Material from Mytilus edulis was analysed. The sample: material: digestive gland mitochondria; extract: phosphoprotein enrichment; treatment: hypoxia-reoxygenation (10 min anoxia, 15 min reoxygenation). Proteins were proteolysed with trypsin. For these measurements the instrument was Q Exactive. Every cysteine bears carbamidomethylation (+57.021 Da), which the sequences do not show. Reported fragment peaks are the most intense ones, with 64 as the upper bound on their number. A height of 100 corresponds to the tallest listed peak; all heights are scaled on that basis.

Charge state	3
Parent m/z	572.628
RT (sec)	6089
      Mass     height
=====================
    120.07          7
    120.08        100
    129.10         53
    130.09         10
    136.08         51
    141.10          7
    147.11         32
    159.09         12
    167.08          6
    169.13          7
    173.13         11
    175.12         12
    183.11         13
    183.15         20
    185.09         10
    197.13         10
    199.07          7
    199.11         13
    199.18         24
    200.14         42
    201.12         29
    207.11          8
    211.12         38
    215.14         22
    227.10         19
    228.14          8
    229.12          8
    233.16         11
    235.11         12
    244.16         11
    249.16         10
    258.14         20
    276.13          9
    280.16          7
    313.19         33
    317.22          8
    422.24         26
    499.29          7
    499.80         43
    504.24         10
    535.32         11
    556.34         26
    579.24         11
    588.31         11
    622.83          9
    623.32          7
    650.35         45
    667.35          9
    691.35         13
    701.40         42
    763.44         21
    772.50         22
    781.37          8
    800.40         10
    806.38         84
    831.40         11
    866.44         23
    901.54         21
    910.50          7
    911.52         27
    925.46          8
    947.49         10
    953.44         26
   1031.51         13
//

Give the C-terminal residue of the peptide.
Lysine, K.

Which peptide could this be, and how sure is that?
1. ARPPPGDDFIDIFQK	99%

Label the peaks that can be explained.
120.08: Imm-F; 129.10: y1-H2O+; 130.09: y1-NH3+; 147.11: y1+; 211.12: b2-NH3+; 228.14: b2+; 258.14: y2-NH3+; 422.24: y3+; 504.24: internal DIFQ; 535.32: y4+; 579.24: internal PPPGDD; 650.35: y5+; 691.35: b7+; 763.44: y6+; 806.38: b8+; 910.50: y7+; 953.44: b9+